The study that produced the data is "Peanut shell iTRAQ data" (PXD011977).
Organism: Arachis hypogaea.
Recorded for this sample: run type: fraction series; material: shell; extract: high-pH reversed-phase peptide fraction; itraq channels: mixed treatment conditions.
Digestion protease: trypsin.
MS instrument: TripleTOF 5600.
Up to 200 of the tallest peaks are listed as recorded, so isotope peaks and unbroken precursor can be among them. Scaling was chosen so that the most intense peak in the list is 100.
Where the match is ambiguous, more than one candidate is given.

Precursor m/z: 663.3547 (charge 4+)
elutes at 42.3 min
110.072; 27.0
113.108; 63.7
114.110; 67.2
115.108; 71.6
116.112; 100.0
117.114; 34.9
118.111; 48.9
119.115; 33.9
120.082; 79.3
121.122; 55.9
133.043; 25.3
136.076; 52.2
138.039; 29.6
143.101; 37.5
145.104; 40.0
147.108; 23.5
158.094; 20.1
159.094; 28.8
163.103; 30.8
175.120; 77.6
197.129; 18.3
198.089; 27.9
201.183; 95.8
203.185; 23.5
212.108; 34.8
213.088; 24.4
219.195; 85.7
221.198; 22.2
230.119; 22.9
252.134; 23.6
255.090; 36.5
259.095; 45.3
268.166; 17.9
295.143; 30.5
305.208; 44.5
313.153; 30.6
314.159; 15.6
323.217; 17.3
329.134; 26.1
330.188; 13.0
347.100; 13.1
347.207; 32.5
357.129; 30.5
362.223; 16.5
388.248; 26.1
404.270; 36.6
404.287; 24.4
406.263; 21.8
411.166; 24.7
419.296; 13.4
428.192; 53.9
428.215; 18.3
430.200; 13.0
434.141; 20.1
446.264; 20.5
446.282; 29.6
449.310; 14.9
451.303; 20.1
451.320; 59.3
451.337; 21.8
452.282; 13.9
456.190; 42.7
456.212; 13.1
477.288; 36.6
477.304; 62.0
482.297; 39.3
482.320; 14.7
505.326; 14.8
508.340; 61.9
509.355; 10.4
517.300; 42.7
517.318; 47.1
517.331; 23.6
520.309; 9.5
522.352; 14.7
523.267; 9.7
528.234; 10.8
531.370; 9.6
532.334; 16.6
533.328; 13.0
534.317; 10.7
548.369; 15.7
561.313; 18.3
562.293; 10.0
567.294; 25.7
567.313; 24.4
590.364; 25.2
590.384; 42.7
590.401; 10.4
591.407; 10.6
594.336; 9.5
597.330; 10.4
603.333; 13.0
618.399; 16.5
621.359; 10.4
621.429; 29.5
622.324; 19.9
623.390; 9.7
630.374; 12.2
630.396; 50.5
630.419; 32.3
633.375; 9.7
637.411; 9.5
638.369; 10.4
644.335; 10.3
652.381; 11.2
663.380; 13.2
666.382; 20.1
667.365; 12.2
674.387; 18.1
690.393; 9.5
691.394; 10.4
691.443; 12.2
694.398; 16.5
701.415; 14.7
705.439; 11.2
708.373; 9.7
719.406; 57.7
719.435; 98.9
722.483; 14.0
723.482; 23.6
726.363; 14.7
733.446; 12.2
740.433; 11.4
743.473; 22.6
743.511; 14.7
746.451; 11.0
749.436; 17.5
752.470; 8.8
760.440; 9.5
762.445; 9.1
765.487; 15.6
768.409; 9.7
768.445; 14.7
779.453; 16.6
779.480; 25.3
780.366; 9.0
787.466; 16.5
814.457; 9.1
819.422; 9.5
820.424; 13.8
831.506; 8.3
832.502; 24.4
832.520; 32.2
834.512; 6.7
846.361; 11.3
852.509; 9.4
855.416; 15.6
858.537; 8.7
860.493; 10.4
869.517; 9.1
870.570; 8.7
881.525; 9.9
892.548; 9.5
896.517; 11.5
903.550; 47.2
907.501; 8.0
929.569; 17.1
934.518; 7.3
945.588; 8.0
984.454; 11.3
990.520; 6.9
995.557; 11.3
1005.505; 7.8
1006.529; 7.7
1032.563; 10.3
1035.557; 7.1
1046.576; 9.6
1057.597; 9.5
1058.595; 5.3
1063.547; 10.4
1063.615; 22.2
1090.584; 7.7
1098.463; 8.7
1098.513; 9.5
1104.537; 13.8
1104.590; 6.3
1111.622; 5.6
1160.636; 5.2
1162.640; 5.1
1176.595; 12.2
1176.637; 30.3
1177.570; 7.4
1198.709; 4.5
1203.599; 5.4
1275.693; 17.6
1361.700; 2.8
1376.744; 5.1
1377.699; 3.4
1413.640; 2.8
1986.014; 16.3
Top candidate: (+304.21)-TALELAC(+57.02)PNTVSC(+57.02)ADILAVATR
Probability: 0.99
PTMs: an iTRAQ 8-plex tag on the N-terminus, carbamidomethylation on C7 and carbamidomethylation on C13
Calculated mass: 2649.3773 Da
Precursor error: +4.7 ppm
Bonds covered: 16 of 21
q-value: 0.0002
Source protein: Peroxidase (Ahy_B06g085187, A0A444YTT6)
Protein positions: 108-129
Protein's organism: Arachis hypogaea
Observed mass: 2649.390 Da
Order not shown by the fragments: C7-P8, S12-D15, A20-T21
What each peak is:
* 113.108 = reporter
* 114.110 = reporter
* 115.108 = reporter
* 116.112 = reporter
* 117.114 = reporter
* 118.111 = reporter
* 119.115 = reporter
* 121.122 = reporter
* 133.043 = imm C(cam)
* 158.094 = y1-NH3
* 175.120 = y1
* 295.143 = int PNT-H2O
* 313.153 = int PNT
* 347.207 = y3
* 406.263 = b1
* 446.264 = y4
* 449.310 = a2
* 477.304 = b2
* 517.300 = y5
* 590.384 = b3
* 630.396 = y6
* 701.415 = b4-H2O
* 719.435 = b4
* 743.473 = y7
* 832.502 = b5
* 903.550 = b6
* 1160.636 = b8
* 1176.595 = y11
* 1275.693 = y12
* 1376.744 = y13